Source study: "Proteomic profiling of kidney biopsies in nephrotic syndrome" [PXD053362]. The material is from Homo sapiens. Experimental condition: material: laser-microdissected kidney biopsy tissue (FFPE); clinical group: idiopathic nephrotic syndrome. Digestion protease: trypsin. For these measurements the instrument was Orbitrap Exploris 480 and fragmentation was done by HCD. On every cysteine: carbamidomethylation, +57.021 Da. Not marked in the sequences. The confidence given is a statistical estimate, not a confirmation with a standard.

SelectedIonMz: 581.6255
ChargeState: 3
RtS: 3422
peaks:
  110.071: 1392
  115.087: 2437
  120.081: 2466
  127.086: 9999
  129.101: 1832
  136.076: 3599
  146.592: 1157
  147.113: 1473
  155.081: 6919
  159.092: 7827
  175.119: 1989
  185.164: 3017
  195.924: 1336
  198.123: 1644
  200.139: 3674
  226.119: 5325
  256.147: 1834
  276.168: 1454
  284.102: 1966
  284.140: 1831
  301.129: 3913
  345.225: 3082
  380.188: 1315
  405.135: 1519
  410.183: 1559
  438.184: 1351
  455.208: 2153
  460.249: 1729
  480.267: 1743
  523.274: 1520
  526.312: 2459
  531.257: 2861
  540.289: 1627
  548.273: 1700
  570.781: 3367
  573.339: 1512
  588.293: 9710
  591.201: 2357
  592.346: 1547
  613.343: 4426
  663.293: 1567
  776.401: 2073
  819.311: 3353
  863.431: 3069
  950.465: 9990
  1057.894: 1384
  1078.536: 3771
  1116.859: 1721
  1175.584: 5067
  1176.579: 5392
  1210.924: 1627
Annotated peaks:
y1 175.119
y2 276.168
y4 526.312
y5 613.343
y6 776.401
y7 863.431
y8 950.465
y9 1078.536
y10 1175.584
y10^2+ 588.293
b2 155.081
b4 455.208
y6-NH3^2+ 380.188
y9-NH3^2+ 531.257
b4-NH3 438.184
a2 127.086
int PQ-CO 198.123
int PQ 226.119
int PW-CO 256.147
int PW 284.140
int WN 301.129
imm(H) 110.071
imm(Y) 136.076
imm(W) 159.092
y10 13C 1176.579
Possible peptides:
1. GPWNLPQSSYSHLTR	99%
Elemental formula: C78H115N23O23
Intensity explained: 66%
Backbone bonds with an ion: 11 of 14
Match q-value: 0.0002
Organism: Homo sapiens